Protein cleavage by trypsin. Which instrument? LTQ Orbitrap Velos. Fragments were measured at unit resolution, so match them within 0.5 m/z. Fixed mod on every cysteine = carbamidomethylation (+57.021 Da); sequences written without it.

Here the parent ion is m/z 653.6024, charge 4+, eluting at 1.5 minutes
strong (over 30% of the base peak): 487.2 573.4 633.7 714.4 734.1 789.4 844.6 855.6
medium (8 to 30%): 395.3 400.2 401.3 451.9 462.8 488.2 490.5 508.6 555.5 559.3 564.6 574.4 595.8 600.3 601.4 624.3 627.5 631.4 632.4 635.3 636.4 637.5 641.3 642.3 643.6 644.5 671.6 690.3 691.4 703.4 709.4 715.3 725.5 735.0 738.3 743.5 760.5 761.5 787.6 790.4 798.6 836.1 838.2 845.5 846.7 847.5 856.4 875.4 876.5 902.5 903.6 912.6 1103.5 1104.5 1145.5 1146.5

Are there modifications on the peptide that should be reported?
No.

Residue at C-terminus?
Arginine [R].

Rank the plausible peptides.
HPVVEQVLNEPFIANPLNLSPQR, probability 0.99

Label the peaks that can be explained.
400.2: y3
487.2: y4
600.3: y5
714.4: y6
555.5: y10++
734.1: y13++
798.6: y14++
855.6: y15++
690.3: b6
789.4: b7
395.3: b7++
902.5: b8
451.9: b8++
1145.5: b10
573.4: b10++
787.6: b14++
844.6: b15++
401.3: y3 isotope
488.2: y4 isotope
601.4: y5 isotope
715.3: y6 isotope
790.4: b7 isotope
1146.5: b10 isotope

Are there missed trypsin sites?
Zero missed sites.

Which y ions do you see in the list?
y3, y4, y5, y6, y10, y13, y14 and y15.

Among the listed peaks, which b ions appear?
b6, b7, b8, b10, b14 and b15.

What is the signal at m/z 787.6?
The peak at m/z 787.6 is the ion b14++, which here means the first 14 residues (HPVVEQVLNEPFIA), charge 2+.